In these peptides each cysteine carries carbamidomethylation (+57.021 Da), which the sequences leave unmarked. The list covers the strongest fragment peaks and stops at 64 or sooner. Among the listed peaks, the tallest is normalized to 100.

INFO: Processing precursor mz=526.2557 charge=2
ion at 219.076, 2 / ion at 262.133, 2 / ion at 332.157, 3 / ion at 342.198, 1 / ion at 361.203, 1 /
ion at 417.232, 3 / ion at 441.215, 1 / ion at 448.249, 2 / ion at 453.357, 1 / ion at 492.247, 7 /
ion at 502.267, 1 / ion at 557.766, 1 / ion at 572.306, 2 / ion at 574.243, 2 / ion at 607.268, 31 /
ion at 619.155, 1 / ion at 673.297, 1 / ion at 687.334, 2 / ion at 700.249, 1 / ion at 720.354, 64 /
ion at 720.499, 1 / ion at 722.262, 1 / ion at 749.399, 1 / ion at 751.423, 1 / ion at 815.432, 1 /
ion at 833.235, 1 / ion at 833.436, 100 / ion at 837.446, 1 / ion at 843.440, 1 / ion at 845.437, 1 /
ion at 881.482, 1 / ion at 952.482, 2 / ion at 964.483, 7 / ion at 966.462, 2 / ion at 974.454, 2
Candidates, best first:
1. SMLLDMVDK	0.99
Mods: none
Molecular formula: C44H78N10O15S2
Calculated mass: 1050.5090 Da
Bond coverage: 7 of 8
From protein: Sm domain-containing protein (PDIGIT_LOCUS1628, A0A9W4U5M1)
Residues: 95-103
Species: Periconia digitata
Specificity: one end was not made by the enzyme
Peak identities: b2 219.076; y2 262.133; b3 332.157; LLD internal 342.198; y3 361.203; y7^2+ 417.232; y4 492.247; y5 607.268; b6-H2O 673.297; y6 720.354; y7-H2O 815.432; y7 833.436; y8 964.483

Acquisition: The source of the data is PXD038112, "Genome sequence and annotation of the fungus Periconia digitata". Sample from Periconia digitata. The sample: strain: Y3 (CNCM I-4278); material: mycelium. Protease for the digest: trypsin. Recorded on timsTOF Pro.